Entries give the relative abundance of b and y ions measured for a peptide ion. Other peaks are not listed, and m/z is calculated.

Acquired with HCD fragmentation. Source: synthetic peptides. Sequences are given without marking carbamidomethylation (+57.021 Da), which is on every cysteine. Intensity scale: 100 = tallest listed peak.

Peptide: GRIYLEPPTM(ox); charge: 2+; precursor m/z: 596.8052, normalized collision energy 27
166.053,13.1 y1
214.130,1.2 b2
267.101,1.4 y2
327.214,0.7 b3
364.154,9.5 y3
366.706,1.1 b6++
415.232,5.0 b7++
461.206,71.1 y4
463.758,3.2 b8++
490.277,2.5 b4
514.282,1.1 b9++
590.249,0.8 y5
603.361,10.6 b5
703.333,0.1 y6
732.404,100.0 b6
829.457,8.9 b7
866.396,0.1 y7
926.509,0.2 b8
1027.557,10.6 b9

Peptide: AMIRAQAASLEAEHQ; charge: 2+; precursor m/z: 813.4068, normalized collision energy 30
147.076,26.9 y1
284.135,100.0 y2
450.740,17.3 b9++
472.270,8.2 b4
484.215,18.1 y4
571.803,9.9 b11++
613.258,13.0 y5
740.372,54.0 b14++
900.472,17.0 b9
1142.599,23.3 b11
1213.636,21.5 b12
1342.678,76.6 b13

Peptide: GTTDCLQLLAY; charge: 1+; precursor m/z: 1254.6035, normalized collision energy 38
159.076,78.3 b2
182.081,19.8 y1
253.118,21.7 y2
375.151,100.0 b4
535.182,62.6 b5
648.266,71.5 b6
776.324,21.0 b7
889.408,19.5 b8

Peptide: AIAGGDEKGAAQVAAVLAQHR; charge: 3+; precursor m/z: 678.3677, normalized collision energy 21
175.119,14.8 y1
185.128,39.4 b2
256.166,13.0 b3
312.178,18.7 y2
312.682,11.2 y5++
313.187,11.4 b4
362.217,14.0 y6++
370.208,4.0 b5
397.735,14.5 y7++
433.254,25.2 y8++
440.236,24.0 y3
482.788,12.4 y9++
485.235,7.1 b6
511.274,70.0 y4
535.267,65.2 b12++
584.801,59.5 b13++
614.278,5.2 b7
620.320,76.7 b14++
624.358,75.2 y5
646.365,10.5 y13++
655.839,100.0 b15++
705.373,68.7 b16++
710.413,9.4 y14++
723.426,46.1 y6
761.915,17.6 b17++
774.934,16.5 y15++
794.463,47.9 y7
797.433,6.9 b18++
860.958,10.6 y17++
861.463,10.6 b19++
865.500,47.7 y8
889.469,27.9 y18++
924.987,87.1 y19++
929.992,9.7 b20++
941.469,9.4 b11
964.569,7.8 y9
1069.527,17.0 b12
1168.596,5.0 b13
1310.670,4.4 b15